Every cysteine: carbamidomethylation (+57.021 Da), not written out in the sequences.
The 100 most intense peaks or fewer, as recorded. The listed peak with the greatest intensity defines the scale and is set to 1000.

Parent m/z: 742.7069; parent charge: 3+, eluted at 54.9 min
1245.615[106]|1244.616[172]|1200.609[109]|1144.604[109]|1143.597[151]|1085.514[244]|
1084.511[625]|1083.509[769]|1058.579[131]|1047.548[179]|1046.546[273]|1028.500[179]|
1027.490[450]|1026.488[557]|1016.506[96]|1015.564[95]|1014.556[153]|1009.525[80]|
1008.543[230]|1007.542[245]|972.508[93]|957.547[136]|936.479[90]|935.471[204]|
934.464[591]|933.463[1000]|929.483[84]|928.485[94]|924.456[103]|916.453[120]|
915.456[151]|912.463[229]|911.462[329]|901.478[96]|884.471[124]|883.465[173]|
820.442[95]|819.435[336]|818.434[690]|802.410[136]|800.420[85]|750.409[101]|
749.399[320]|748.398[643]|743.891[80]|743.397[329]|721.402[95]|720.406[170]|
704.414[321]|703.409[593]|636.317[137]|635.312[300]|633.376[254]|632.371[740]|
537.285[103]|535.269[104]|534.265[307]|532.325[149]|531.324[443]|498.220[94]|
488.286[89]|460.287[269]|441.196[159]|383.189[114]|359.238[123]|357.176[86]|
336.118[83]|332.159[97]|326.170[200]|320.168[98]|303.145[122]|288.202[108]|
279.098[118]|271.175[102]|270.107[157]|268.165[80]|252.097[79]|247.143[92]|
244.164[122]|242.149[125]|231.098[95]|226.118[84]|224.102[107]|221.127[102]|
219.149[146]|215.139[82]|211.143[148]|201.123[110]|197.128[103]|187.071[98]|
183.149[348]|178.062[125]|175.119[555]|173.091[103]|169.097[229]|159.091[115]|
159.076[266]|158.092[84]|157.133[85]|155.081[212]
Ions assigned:
155.08 internal GP
158.09 y1-17
159.08 internal DA-28
173.09 internal AT
175.12 y1
183.15 internal PL-28
187.07 internal DA
197.13 internal TL-18
211.14 internal PL
215.14 internal TL
268.17 internal GPL
270.11 internal DGP
271.18 y2-17
279.10 internal YD
288.20 y2
303.15 b2-17
320.17 b2
326.17 internal PLD
336.12 internal YDG
359.24 y3
383.19 internal DGPL
441.20 internal PLDD
460.29 y4
531.32 y5
532.33 y5 isotope
534.27 b4
535.27 b4 isotope
632.37 y6
633.38 y6 isotope
635.31 b5
636.32 y18^3
703.41 y7
704.41 y7 isotope
720.41 a6
748.40 b6
749.40 b6 isotope
750.41 b6 2nd isotope
800.42 y8-18
818.43 y8
819.44 y8 isotope
820.44 y8 2nd isotope
883.47 a7
884.47 a7 isotope
911.46 b7
912.46 b7 isotope
915.46 y9-18
916.45 y9-18 isotope
933.46 y9
934.46 y9 isotope
935.47 y9 2nd isotope
936.48 y9 3rd isotope
1026.49 b8
1027.49 b8 isotope
1028.50 b8 2nd isotope
1046.55 y10
1047.55 y10 isotope
1083.51 b9
1084.51 b9 isotope
1085.51 b9 2nd isotope
1143.60 y11
1144.60 y11 isotope
1200.61 y12
Rank 1: YRVDTLYDGPLDDATATAIR
Estimated confidence: 99%
PTMs: none; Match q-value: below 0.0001; Organism: Phaeodactylum tricornutum

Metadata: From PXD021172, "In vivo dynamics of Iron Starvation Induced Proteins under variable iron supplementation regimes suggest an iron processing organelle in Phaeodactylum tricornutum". Source organism: Phaeodactylum tricornutum. Sample conditions: material: cells. The digest was prepared with trypsin. The mass spectrometer was Q Exactive Plus.